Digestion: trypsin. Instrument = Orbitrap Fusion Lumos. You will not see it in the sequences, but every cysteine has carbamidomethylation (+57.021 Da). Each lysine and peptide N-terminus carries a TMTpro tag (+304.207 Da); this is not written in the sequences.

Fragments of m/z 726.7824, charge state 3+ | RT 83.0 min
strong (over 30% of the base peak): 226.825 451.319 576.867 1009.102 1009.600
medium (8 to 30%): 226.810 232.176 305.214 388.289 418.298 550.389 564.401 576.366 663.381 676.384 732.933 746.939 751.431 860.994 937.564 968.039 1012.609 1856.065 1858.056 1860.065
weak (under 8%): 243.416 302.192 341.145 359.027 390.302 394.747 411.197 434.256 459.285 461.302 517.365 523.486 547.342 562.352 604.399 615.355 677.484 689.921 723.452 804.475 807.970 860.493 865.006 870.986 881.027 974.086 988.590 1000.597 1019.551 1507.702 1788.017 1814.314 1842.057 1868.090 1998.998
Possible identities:
  LVSEALAEREVLLK (confidence 0.99)
Elemental formula: C86[13C]14H174N20[15N]4O28
Calculated mass: 2177.3280 Da
Mass error: -1.2 ppm
Intensity explained: 21%
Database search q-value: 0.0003
Order not shown by the fragments: L6-A7, E8-V11
Interpreted peaks: y1 = 451.319, y2 = 564.401, y3 = 677.484, y10++ = 723.452, y13++ = 881.027, b1 = 418.298, b2 = 517.365, b3 = 604.399, b5 = 804.475, b7 = 988.590, b11++ = 751.431, b12++ = 807.970, a1 = 390.302, tag ion = 305.214